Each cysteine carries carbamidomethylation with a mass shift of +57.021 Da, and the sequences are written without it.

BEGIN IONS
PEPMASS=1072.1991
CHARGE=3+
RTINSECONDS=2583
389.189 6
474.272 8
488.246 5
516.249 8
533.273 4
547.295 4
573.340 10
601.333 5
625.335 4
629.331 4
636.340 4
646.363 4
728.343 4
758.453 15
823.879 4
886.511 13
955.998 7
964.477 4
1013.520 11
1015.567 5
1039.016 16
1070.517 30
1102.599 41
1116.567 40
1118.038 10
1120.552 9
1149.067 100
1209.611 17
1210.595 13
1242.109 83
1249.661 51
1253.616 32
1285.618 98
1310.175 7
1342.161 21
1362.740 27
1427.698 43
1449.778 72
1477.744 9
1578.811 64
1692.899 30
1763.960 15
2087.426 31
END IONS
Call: VYVGNLSWGVDDM[+15.9949]ALESLFSEQGKVVEAR (prob. 90%)
Chemical formula: C142H220N36O47S
Calculated monoisotopic mass: 3213.5652 Da
Bond coverage: 13 of 28
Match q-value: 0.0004
Order taken from the database: V1-N5, S7-V10, D11-L15, G23-K24, V26-R29
Peak assignments:
474.272	y4
516.249	b5-NH3
533.273	b5
573.340	y5
625.335	y11++
629.331	b6-NH3
646.363	b6
758.453	y7
886.511	y8
1015.567	y9
1070.517	y19++
1102.599	y10
1249.661	y11
1362.740	y12
1449.778	y13
1578.811	y14

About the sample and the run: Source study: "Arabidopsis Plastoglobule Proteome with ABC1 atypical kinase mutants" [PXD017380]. Species: Arabidopsis thaliana. Conditions of this sample: strain: Col-0; time: 2.5 weeks growth; medium: soil, 16 hour photoperiod. Proteins were proteolysed with trypsin. Acquired on Q Exactive.